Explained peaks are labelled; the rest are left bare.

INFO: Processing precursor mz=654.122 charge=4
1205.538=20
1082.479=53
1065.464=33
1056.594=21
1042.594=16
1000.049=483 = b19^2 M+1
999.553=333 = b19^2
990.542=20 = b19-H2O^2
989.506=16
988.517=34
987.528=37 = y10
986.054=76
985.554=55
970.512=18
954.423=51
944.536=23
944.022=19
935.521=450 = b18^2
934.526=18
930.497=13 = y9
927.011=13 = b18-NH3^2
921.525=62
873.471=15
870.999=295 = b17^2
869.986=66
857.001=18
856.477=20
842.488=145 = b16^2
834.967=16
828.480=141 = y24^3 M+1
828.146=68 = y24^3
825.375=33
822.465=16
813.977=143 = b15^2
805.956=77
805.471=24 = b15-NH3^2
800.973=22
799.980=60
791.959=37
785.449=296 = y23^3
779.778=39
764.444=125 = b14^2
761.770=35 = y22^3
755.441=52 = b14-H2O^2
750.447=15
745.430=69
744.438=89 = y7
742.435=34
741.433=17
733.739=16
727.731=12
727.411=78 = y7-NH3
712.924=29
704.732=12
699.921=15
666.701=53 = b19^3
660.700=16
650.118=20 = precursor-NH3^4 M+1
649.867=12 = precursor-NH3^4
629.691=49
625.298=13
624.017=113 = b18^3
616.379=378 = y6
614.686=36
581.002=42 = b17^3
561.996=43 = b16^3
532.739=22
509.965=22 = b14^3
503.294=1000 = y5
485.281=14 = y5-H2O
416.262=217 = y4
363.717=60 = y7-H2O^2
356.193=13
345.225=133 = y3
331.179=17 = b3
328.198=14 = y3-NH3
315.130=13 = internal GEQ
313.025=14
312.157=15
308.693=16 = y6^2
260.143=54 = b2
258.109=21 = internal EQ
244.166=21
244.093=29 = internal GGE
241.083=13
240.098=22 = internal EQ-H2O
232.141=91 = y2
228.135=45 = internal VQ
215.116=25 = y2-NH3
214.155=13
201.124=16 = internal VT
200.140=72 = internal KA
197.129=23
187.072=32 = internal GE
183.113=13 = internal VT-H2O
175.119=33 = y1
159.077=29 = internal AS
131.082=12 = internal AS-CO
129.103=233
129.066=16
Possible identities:
1. MKAVVQRVTRASVTVGGEQISAIGR [99%]
Modifications: none
Molecular formula: C110H197N37O34S
Source protein: D-aminoacyl-tRNA deacylase 1 (DTD1, Q8TEA8)
Order not shown by the fragments: V4-T14

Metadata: The sample was prepared from Homo sapiens. Proteolysis was carried out with trypsin. Fragmented using HCD.